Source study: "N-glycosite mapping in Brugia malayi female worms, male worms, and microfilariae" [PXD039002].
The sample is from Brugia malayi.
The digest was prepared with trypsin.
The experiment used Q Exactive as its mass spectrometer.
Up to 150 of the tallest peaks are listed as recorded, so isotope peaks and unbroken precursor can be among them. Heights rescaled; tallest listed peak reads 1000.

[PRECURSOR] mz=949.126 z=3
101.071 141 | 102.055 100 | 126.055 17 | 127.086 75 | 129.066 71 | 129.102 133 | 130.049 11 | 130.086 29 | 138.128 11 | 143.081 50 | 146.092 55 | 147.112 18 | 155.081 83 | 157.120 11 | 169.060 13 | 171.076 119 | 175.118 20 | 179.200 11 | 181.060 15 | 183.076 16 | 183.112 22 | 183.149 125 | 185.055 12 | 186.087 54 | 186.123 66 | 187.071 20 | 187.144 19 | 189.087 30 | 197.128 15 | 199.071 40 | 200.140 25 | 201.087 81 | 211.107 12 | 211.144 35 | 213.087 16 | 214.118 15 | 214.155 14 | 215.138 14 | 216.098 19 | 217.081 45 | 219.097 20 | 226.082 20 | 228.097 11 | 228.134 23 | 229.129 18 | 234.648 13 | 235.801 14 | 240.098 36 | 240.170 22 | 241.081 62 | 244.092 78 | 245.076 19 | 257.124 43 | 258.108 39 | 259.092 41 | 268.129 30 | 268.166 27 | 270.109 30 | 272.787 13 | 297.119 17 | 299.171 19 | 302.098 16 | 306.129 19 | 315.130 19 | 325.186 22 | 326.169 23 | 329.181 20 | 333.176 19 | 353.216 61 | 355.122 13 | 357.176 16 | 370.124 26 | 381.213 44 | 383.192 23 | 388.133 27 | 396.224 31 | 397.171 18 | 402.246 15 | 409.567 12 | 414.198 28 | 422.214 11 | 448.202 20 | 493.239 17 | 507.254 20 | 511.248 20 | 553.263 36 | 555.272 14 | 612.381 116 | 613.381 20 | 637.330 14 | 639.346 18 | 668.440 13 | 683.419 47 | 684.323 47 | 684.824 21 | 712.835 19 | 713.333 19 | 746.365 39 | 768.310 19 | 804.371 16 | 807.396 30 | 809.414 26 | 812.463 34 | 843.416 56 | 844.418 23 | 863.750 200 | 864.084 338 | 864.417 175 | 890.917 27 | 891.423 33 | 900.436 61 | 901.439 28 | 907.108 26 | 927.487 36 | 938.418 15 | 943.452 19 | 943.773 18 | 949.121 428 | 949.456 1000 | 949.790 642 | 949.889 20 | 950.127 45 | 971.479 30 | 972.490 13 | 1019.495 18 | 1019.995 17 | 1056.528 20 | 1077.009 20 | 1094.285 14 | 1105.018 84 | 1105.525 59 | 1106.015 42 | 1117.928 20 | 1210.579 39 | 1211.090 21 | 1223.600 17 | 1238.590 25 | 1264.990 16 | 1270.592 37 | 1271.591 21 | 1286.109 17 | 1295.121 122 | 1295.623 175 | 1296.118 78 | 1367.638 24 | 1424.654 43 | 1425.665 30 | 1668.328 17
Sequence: AGQP(ox)GPIGDAGKP(ox)GSVGPP(ox)GEAGPP(ox)GKDGEK (prob. 0.70)
Neutral mass: 2844.356 Da
Ion assignments: a_2 = 101.071, imm E = 102.055, b_2 = 129.066, y_1-H2O = 129.102, y_1-NH3 = 130.086, y_1 = 147.112, a_3 = 229.129, b_3-NH3 = 240.098, int(GDA) = 244.092, b_3 = 257.124, int(P(ox)GS) = 258.108, int(P(ox)GP) = 268.129, int(GPI) = 268.166, int(GKP(ox)) = 299.171, int(DGE) = 302.098, int(GEAG) = 315.130, int(GPIG) = 325.186, y_3 = 333.176, int(IGDA) = 357.176, int(P(ox)GPI) = 381.213, int(PIGD) = 383.192, int(PP(ox)GK) = 396.224, int(PP(ox)GE) = 397.171, int(P(ox)GKD) = 414.198, y_8++ = 422.214, y_4 = 448.202, int(PP(ox)GKD) = 511.248, int(P(ox)GPIGD) = 553.263, b_7 = 637.330, y_14++ = 684.323, y_14++ iso1 = 684.824, y_15++ = 712.835, y_15++ iso1 = 713.333, y_7 = 746.365, y_8 = 843.416, y_8 iso1 = 844.418, y_28+++ = 863.750, y_28+++ iso1 = 864.084, y_28+++ iso2 = 864.417, y_19++ = 890.917, y_19++ iso1 = 891.423, y_9 = 900.436, y_9 iso1 = 901.439, precursor-NH3+++ = 943.452, precursor+++ = 949.121, precursor+++ iso1 = 949.456, precursor+++ iso2 = 949.790, precursor+++ iso3 = 950.127, y_10 = 971.479, y_10 iso1 = 972.490, y_24++ = 1105.018, y_24++ iso1 = 1105.525, y_27++ = 1238.590, y_13 = 1270.592, y_13 iso1 = 1271.591, y_28-H2O++ = 1286.109, y_28++ = 1295.121, y_28++ iso1 = 1295.623, y_28++ iso2 = 1296.118, y_14 = 1367.638, y_15 = 1424.654, y_15 iso1 = 1425.665